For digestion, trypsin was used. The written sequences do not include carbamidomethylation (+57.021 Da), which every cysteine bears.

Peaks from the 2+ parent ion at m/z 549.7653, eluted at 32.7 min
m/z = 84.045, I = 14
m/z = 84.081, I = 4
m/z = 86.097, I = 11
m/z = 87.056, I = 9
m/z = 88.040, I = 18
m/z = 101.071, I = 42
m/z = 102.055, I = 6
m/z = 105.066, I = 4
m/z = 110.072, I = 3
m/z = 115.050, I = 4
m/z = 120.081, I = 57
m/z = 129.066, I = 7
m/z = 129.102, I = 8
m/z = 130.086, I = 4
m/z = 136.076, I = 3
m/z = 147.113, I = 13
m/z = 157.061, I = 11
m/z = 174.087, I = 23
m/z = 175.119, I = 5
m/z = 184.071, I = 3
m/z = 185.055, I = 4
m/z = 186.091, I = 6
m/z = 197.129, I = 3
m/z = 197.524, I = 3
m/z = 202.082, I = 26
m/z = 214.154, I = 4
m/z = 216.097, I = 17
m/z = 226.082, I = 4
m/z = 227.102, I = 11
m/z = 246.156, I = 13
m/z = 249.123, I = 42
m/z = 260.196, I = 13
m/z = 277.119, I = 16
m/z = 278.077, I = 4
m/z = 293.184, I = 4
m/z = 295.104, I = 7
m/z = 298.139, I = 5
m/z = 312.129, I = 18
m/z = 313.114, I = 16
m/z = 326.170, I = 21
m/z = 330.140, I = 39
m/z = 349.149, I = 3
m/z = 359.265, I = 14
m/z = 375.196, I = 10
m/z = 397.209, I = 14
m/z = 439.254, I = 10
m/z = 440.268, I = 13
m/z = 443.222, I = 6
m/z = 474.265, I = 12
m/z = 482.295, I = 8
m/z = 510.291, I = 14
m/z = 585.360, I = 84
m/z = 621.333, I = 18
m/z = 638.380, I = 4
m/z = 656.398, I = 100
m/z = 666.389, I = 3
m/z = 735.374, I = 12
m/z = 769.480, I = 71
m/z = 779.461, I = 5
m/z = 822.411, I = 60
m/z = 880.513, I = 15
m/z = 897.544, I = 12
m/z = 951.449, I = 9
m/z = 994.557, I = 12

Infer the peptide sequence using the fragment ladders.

The precursor ion (m/z 549.7653, charge 2+) has a neutral mass of 1097.516 Da.

y ladder (C-terminus first), start = water + proton (19.018):
y1 175.119: +156.101 = R
y2 246.156: +71.037 = A
y3 375.196: +129.040 = E
y4 474.265: +99.069 = V
y5 621.333: +147.068 = F
y6 735.374: +114.041 = N
y7 822.411: +87.037 = S
y8 951.449: +129.038 = E
What is left from the last y ion to MH+: 147.07 = F

For the matched peptide, FESNFVEAR, the calculated mass is 1097.514 Da.

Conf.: high
Peak annotations: {"84.045": "imm. E-H2O", "87.056": "imm. N", "102.055": "imm. E", "120.081": "imm. F", "175.119": "y1", "246.156": "y2", "249.123": "a2", "277.119": "b2", "349.149": "internal SNF", "375.196": "y3", "474.265": "y4", "621.333": "y5", "735.374": "y6", "822.411": "y7", "951.449": "y8"}
Probable second peptide in the scan: NSQIAPEVLK [z=2] - y1 147.113, b2 202.082, y2 260.196, b3 330.140, y3 359.265, b4 443.222, y5 585.360, y6 656.398, y7 769.480